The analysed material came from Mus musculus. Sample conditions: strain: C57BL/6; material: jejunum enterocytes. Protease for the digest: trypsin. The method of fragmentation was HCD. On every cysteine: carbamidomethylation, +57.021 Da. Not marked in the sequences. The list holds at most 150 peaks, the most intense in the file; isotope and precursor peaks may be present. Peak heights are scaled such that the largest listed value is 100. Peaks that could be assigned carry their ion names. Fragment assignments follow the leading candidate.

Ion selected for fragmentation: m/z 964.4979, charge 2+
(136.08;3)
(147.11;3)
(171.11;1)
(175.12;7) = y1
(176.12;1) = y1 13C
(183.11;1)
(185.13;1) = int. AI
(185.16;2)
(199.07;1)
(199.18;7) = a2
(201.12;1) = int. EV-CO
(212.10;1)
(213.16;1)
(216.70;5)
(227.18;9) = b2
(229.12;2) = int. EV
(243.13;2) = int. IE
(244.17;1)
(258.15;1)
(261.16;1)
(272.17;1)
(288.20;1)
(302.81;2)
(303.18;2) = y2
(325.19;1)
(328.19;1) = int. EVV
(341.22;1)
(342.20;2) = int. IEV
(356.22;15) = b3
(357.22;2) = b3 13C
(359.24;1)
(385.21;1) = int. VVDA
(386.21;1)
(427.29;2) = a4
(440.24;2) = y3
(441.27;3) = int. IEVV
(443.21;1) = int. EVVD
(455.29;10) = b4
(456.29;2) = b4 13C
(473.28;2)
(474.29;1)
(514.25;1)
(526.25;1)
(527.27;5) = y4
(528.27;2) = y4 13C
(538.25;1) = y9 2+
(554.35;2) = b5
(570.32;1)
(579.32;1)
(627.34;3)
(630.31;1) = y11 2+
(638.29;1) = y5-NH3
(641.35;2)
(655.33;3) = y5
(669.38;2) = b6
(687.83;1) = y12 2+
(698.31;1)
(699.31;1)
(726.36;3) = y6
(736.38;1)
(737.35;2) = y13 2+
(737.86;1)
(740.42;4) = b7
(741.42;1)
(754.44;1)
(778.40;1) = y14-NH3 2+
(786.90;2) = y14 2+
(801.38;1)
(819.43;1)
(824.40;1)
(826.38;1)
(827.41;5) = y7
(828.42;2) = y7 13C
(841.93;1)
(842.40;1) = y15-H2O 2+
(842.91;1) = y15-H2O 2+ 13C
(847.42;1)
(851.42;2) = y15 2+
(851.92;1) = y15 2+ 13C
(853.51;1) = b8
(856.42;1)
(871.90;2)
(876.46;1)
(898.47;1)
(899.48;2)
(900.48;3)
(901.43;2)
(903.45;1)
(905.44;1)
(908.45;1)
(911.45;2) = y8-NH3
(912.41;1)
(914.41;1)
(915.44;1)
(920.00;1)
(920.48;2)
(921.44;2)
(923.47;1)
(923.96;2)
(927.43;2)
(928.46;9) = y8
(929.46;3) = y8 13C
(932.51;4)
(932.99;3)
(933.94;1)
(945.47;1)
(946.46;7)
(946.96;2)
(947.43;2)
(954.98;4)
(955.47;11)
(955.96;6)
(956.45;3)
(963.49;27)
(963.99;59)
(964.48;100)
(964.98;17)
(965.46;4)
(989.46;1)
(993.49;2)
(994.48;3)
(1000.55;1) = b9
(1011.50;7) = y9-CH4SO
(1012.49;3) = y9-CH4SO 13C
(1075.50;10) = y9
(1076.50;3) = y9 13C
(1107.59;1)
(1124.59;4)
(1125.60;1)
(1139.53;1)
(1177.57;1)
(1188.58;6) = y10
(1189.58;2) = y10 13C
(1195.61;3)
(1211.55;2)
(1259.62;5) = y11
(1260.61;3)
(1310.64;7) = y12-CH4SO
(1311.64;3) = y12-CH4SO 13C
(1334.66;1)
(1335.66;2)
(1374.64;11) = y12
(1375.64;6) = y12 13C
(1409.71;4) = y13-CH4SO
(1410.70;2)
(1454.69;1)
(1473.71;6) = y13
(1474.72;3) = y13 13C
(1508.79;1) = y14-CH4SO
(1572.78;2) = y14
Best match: IIEVVDAIM[+15.9949]TTAQSHQR (prob. 0.99)
PTMs: oxidation on M9
Chemical formula: C81H138N24O28S
Theoretical neutral mass: 1926.9833 Da
Precursor error: -1.1 ppm
Bonds covered: 15 of 16
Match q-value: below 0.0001
From protein: ATP-dependent 6-phosphofructokinase, platelet type (Pfkp, Q9WUA3)
Residues: 193-209
Organism: Mus musculus
Precursor neutral mass: 1926.981 Da